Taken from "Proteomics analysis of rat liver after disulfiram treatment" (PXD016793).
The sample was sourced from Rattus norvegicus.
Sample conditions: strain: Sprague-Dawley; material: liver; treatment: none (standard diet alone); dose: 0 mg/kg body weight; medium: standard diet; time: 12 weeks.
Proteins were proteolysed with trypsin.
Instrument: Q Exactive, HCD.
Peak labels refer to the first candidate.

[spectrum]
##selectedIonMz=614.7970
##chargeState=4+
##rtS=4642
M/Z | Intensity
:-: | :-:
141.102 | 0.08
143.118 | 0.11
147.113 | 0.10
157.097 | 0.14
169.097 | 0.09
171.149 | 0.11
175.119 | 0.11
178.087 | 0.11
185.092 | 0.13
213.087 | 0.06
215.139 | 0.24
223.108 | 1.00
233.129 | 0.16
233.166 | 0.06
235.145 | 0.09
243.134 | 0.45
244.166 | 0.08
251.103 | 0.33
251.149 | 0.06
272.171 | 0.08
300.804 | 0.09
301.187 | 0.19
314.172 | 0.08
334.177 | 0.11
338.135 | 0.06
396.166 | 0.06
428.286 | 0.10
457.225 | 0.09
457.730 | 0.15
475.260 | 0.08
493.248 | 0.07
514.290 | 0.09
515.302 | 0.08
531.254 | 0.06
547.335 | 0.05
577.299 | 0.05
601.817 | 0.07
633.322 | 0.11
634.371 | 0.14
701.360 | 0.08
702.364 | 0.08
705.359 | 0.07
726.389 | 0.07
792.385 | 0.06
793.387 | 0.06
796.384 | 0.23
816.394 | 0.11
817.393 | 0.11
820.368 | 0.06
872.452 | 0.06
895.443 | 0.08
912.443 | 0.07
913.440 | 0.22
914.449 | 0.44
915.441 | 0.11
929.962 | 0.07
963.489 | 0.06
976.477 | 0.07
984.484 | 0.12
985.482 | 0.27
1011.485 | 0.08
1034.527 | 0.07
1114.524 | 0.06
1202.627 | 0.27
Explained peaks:
147.11 → y1
223.11 → a2
244.17 → y2
251.10 → b2
338.14 → b3
547.34 → y4
601.82 → y11^2
634.37 → y5
872.45 → y15^2
929.96 → y16^2
963.49 → y8
1011.49 → y17^2
1034.53 → y9
1202.63 → y11
Candidates, best first:
1. SYSPYDYQLHPAASNQSFRPK (almost certain, 99%)
Modifications: none
Elemental formula: C111H158N30O34
Monoisotopic mass: 2455.1557 Da
Error: +1.3 ppm
Intensity explained: 29%
Bond coverage: 12 of 20
Measured neutral mass: 2455.159 Da